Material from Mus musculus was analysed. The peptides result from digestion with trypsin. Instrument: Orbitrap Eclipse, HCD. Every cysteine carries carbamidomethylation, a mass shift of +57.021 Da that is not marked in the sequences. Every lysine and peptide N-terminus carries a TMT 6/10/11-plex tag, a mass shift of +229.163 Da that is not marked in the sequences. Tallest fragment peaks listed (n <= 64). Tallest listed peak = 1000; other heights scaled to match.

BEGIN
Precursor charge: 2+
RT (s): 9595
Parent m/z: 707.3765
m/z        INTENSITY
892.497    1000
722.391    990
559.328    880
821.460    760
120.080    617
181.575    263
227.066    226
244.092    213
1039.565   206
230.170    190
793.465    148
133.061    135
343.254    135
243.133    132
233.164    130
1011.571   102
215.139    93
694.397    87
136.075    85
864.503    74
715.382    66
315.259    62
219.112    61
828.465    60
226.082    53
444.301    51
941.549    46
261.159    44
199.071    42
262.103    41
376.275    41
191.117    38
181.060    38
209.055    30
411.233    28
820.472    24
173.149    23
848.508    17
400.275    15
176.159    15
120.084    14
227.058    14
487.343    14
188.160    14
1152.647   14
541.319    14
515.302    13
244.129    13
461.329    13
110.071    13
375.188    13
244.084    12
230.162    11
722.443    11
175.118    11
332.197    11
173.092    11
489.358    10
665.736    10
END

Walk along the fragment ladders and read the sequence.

The uncharged mass of the precursor at m/z 707.3765 (2+) is 1412.738 Da.

The y ladder begins at 19.018 (water plus a proton) and is read from the C-terminus:
y1 133.061: +114.043 = N
y2 262.103: +129.042 = E
y3 375.188: +113.085 = L/I
Subtract the last y ion from the whole peptide (MH+): 1038.56 = unidentified residues

In the b series, reading runs from the N-terminus and begins at a proton (1.007):
b1 343.254: +342.247 = L/I with the terminal +229.16
b2 444.301: +101.047 = T
b3 559.328: +115.027 = D
b4 722.391: +163.063 = Y
b5 821.460: +99.069 = V
b6 892.497: +71.037 = A
b7 1039.565: +147.068 = F
b8 1152.647: +113.082 = L/I
MH+ minus water minus the last b ion: 243.09 = a mass that would fit D + Q, or E + N, or G + W

The matching sequence is LTDYVAFLEN, which has a calculated mass of 1412.739 Da. Note that the steps do not separate L from I.

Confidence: 99%
Peaks accounted for: 133.06 is y1, 262.10 is y2, 375.19 is y3, 343.25 is b1, 444.30 is b2, 559.33 is b3, 722.39 is b4, 821.46 is b5, 892.50 is b6, 1039.57 is b7, 1152.65 is b8, 244.09 is y2-18, 541.32 is b3-18, 315.26 is a1, 694.40 is a4, 793.47 is a5, 864.50 is a6, 1011.57 is a7, 191.12 is int. AF-28, 215.14 is int. LE-28, 219.11 is int. AF, 233.16 is int. FL-28, 243.13 is int. LE, 261.16 is int. FL, 332.20 is int. AFL, 120.08 is Imm-F, 136.08 is Imm-Y, 230.17 is tag ion